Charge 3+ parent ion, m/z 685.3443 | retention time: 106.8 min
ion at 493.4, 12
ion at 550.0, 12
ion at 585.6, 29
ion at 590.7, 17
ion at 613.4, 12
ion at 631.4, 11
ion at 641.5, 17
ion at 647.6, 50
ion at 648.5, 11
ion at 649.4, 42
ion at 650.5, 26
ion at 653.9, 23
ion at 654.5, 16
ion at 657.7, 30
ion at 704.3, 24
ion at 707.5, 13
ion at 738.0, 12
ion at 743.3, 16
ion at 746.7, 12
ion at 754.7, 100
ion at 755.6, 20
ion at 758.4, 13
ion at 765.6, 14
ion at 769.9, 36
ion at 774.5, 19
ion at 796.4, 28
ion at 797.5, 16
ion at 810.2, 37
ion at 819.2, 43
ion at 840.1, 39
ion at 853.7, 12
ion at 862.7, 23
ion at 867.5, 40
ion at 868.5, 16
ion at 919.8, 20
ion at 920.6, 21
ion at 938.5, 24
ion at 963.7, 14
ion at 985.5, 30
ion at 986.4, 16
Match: QSDSETLLELAAFPH(cam)PNK
Estimated probability: 0.70
Runners-up: none
Fragment assignments: {"y13++": 754.7, "y11++": 647.6, "y14++": 819.2, "y5": 649.4, "y7": 867.5, "b15-H2O++": 840.1, "y6": 796.4, "y8": 938.5, "y12++": 704.3, "y15++": 862.7, "y10++": 590.7, "y7 iso1": 868.5, "y6 iso1": 797.5, "y17++": 963.7, "b9-H2O++": 493.4}

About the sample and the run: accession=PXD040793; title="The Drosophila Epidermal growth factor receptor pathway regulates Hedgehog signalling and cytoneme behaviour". The sample under study is from Drosophila melanogaster. Conditions of this sample: material: whole larvae; genotype: act-Gal4, Gal80ts > UAS-Ihog-RFP; treatment: RFP-Trap pull-down of Ihog-RFP; time: 18 h transgene expression; extract: RFP-Trap immunoprecipitate. Peptides were generated by digestion with trypsin. The instrument was LTQ Orbitrap Velos, and the fragmentation method was CID. Expect fragment mass errors of up to 0.5 m/z.